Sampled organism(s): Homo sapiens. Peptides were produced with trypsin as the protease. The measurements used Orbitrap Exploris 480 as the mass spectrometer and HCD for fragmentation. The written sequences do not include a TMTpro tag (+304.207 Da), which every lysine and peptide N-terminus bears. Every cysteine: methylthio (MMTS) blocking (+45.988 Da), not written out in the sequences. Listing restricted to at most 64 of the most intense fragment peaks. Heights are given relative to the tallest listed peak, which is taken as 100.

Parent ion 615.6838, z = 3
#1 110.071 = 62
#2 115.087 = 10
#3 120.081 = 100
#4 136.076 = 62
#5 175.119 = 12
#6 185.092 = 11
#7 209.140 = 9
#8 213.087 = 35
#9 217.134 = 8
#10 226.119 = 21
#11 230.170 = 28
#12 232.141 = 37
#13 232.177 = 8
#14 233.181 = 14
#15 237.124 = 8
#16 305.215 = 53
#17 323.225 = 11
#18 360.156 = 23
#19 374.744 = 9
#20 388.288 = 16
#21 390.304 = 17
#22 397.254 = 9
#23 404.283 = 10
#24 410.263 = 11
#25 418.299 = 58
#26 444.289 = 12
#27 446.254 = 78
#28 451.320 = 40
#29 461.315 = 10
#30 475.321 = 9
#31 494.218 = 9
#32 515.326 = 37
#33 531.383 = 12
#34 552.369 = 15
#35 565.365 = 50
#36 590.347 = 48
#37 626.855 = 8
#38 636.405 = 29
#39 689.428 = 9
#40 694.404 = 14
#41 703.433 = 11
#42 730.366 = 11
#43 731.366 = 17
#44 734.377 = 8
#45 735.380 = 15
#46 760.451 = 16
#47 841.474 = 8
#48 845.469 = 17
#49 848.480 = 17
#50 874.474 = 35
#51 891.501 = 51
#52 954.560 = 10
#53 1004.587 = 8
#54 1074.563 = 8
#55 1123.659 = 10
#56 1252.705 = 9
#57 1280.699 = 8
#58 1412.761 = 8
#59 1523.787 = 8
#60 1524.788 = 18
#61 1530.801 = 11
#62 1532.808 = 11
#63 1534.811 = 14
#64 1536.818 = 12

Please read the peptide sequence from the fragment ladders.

The precursor sits at m/z 615.6838 with charge 3+, so the neutral mass is 1844.030 Da.

y ions: C-terminus first, starting mass water plus a proton (19.018):
y1 451.320: +432.302 = K(+304.21)
y2 565.365: +114.045 = N
y3 694.404: +129.039 = E
y4 841.474: +147.070 = F
y5 954.560: +113.086 = L/I
The whole peptide (MH+) lies 890.48 above the last y ion, matching a gap that this step does not resolve

Reading the b ions from the N-terminus, with a proton (1.007) as the start:
b1 461.315: +460.308 = R with the terminal +304.21
b 891.501: +430.186 = a gap that this step does not resolve
b 1004.587: +113.086 = L/I
b 1280.699: +276.112 = perhaps E + F (order unknown)
Step from the last b ion to MH+ less water: 546.33 = perhaps K(+304.21) + N (order unknown)

That gives R[gap 430.186]LFENK; these steps do not settle the rest. Each L may be isoleucine.

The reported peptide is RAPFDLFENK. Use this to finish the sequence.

430.186 = APFD (calculated 430.185)
Calculated mass 1844.044 Da; observed 1844.030 Da.

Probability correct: 99%
Peak annotations: 120.08 Imm-F, 305.22 whole tag, 360.16 PFD internal, 446.25 b5++, 451.32 y1, 461.32 b1, 515.33 b2-NH3, 565.37 y2, 694.40 y3, 841.47 y4, 874.47 b5-NH3, 891.50 b5, 954.56 y5, 1004.59 b6, 1252.71 a8, 1280.70 b8